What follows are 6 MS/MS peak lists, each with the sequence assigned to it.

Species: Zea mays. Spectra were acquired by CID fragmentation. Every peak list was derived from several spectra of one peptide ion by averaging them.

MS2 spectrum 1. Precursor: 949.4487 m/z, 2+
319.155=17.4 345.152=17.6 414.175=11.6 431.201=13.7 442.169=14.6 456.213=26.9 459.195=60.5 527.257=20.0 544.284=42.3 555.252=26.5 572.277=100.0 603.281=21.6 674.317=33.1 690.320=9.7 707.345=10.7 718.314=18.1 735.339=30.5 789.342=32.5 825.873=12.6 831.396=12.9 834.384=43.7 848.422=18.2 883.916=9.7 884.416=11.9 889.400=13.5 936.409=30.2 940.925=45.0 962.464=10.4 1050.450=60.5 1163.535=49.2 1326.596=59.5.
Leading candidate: MVNNIYLNFDAFHGDK
Match probability: 99%
Peaks accounted for:
319.155=17.4[y3] 345.152=17.6[b3] 414.175=11.6[?] 431.201=13.7[a4] 442.169=14.6[b4-NH3] 456.213=26.9[y4] 459.195=60.5[b4] 527.257=20.0[?] 544.284=42.3[a5] 555.252=26.5[b5-NH3] 572.277=100.0[b5] 603.281=21.6[y5] 674.317=33.1[y6] 690.320=9.7[?] 707.345=10.7[a6] 718.314=18.1[b6-NH3] 735.339=30.5[b6] 789.342=32.5[y7] 825.873=12.6[y14-NH3 2+] 831.396=12.9[b7-NH3] 834.384=43.7[y14 2+] 848.422=18.2[b7] 883.916=9.7[y15 2+] 884.416=11.9[y15 2+ 13C] 889.400=13.5[?] 936.409=30.2[y8] 940.925=45.0[prec-NH3 2+] 962.464=10.4[b8] 1050.450=60.5[y9] 1163.535=49.2[y10] 1326.596=59.5[y11].

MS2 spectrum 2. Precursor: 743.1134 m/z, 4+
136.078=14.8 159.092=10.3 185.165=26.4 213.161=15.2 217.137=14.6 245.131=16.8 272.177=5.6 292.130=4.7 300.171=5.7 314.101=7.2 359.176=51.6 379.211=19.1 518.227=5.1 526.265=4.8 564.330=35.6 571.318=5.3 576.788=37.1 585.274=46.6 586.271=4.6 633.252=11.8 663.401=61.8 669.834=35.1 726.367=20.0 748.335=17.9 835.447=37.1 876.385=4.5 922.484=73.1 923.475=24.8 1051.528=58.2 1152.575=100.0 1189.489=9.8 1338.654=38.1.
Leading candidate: LVPFNPEYQDESVLWTESGDVGKGFR
Match probability: 90%
Peaks accounted for:
136.078=14.8[immonium Y] 159.092=10.3[immonium W] 185.165=26.4[a2] 213.161=15.2[b2] 217.137=14.6[internal PF-CO] 245.131=16.8[internal PF] 272.177=5.6[internal LW-CO] 292.130=4.7[internal YQ] 300.171=5.7[internal LW] 314.101=7.2[?] 359.176=51.6[internal PFN] 379.211=19.1[y3] 518.227=5.1[internal PEYQ] 526.265=4.8[y10 2+] 564.330=35.6[y5] 571.318=5.3[b5] 576.788=37.1[y11 2+] 585.274=46.6[internal PFNPE] 586.271=4.6[internal PFNPE 13C] 633.252=11.8[internal PEYQD] 663.401=61.8[y6] 669.834=35.1[y12 2+] 726.367=20.0[y13 2+] 748.335=17.9[internal PFNPEY] 835.447=37.1[y8] 876.385=4.5[?] 922.484=73.1[y9] 923.475=24.8[y9 13C] 1051.528=58.2[y10] 1152.575=100.0[y11] 1189.489=9.8[?] 1338.654=38.1[y12].

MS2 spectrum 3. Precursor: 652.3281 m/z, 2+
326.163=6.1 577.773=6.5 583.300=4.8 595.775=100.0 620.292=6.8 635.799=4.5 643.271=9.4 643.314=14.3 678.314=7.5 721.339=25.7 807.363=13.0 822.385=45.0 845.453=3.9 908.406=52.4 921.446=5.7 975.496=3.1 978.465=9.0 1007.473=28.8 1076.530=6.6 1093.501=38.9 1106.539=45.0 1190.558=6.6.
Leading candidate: LPN(deam)GVTTSEQTR
Match probability: 99%
Peaks accounted for:
326.163=6.1[b3] 577.773=6.5[?] 583.300=4.8[b6] 595.775=100.0[y11 2+] 620.292=6.8[y5] 635.799=4.5[?] 643.271=9.4[?] 643.314=14.3[prec-H2O 2+] 678.314=7.5[?] 721.339=25.7[y6] 807.363=13.0[?] 822.385=45.0[y7] 845.453=3.9[?] 908.406=52.4[?] 921.446=5.7[y8] 975.496=3.1[?] 978.465=9.0[y9] 1007.473=28.8[?] 1076.530=6.6[?] 1093.501=38.9[y10] 1106.539=45.0[?] 1190.558=6.6[y11].

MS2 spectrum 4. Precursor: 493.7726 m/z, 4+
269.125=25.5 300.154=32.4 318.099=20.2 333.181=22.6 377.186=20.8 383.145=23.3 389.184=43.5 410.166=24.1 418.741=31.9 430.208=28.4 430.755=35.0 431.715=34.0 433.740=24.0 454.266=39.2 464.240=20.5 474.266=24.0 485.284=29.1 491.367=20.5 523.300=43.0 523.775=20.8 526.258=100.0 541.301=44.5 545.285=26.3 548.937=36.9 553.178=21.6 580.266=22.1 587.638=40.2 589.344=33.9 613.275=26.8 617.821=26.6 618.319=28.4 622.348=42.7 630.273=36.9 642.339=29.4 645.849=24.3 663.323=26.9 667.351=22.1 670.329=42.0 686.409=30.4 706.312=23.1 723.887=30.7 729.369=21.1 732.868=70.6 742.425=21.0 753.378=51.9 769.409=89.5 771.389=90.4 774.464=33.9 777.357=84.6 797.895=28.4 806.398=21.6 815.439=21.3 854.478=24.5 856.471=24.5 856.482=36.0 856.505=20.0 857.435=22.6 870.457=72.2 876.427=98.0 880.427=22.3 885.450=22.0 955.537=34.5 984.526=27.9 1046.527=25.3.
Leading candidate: LVVRPTSETIVNHMFTK
Match probability: 90%
Peaks accounted for:
269.125=25.5[?] 300.154=32.4[?] 318.099=20.2[?] 333.181=22.6[?] 377.186=20.8[?] 383.145=23.3[internal NHM] 389.184=43.5[y6 2+] 410.166=24.1[?] 418.741=31.9[?] 430.208=28.4[y7-NH3 2+] 430.755=35.0[?] 431.715=34.0[?] 433.740=24.0[?] 454.266=39.2[internal VRPT] 464.240=20.5[?] 474.266=24.0[?] 485.284=29.1[?] 491.367=20.5[?] 523.300=43.0[?] 523.775=20.8[?] 526.258=100.0[y4] 541.301=44.5[?] 545.285=26.3[?] 548.937=36.9[?] 553.178=21.6[?] 580.266=22.1[?] 587.638=40.2[?] 589.344=33.9[b11-H2O 2+] 613.275=26.8[?] 617.821=26.6[?] 618.319=28.4[?] 622.348=42.7[?] 630.273=36.9[?] 642.339=29.4[?] 645.849=24.3[?] 663.323=26.9[y5] 667.351=22.1[?] 670.329=42.0[?] 686.409=30.4[?] 706.312=23.1[?] 723.887=30.7[b13 2+] 729.369=21.1[?] 732.868=70.6[?] 742.425=21.0[?] 753.378=51.9[?] 769.409=89.5[?] 771.389=90.4[?] 774.464=33.9[?] 777.357=84.6[y6] 797.895=28.4[?] 806.398=21.6[?] 815.439=21.3[?] 854.478=24.5[?] 856.471=24.5[?] 856.482=36.0[?] 856.505=20.0[?] 857.435=22.6[?] 870.457=72.2[?] 876.427=98.0[y7] 880.427=22.3[y15 2+] 885.450=22.0[?] 955.537=34.5[?] 984.526=27.9[?] 1046.527=25.3[?].

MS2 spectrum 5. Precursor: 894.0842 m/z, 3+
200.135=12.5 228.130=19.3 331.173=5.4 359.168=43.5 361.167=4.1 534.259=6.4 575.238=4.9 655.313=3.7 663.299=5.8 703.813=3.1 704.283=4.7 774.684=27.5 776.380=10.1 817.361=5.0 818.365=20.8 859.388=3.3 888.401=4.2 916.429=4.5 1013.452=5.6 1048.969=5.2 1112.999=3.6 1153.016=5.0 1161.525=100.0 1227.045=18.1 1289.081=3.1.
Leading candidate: NLMPQAYDELVENC(cam)NILESHYK
Match probability: 90%
Peaks accounted for:
200.135=12.5[a2] 228.130=19.3[b2] 331.173=5.4[a3] 359.168=43.5[b3] 361.167=4.1[?] 534.259=6.4[y4] 575.238=4.9[internal PQAYD] 655.313=3.7[b6] 663.299=5.8[y5] 703.813=3.1[y11 2+] 704.283=4.7[internal PQAYDE] 774.684=27.5[y19 3+] 776.380=10.1[y6] 817.361=5.0[?] 818.365=20.8[b7] 859.388=3.3[?] 888.401=4.2[prec-NH3 3+] 916.429=4.5[?] 1013.452=5.6[y16 2+] 1048.969=5.2[y17 2+] 1112.999=3.6[y18 2+] 1153.016=5.0[y19-NH3 2+] 1161.525=100.0[y19 2+] 1227.045=18.1[y20 2+] 1289.081=3.1[?].

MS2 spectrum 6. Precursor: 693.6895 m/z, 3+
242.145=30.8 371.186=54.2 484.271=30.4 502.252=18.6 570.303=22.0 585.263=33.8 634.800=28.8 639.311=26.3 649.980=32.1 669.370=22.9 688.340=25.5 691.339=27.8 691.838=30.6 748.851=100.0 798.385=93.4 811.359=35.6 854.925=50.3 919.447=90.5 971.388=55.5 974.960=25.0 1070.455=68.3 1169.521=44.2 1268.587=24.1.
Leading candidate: LQELVN(deam)LVVVC(cam)GDHGNPSK
Match probability: 99%
Peaks accounted for:
242.145=30.8[b2] 371.186=54.2[b3] 484.271=30.4[b4] 502.252=18.6[y5] 570.303=22.0[?] 585.263=33.8[y11 2+] 634.800=28.8[y12 2+] 639.311=26.3[y6] 649.980=32.1[?] 669.370=22.9[?] 688.340=25.5[?] 691.339=27.8[y13 2+] 691.838=30.6[y13 2+ 13C] 748.851=100.0[y14 2+] 798.385=93.4[y15 2+] 811.359=35.6[y8] 854.925=50.3[y16 2+] 919.447=90.5[y17 2+] 971.388=55.5[y9] 974.960=25.0[y18-NH3 2+] 1070.455=68.3[y10] 1169.521=44.2[y11] 1268.587=24.1[y12].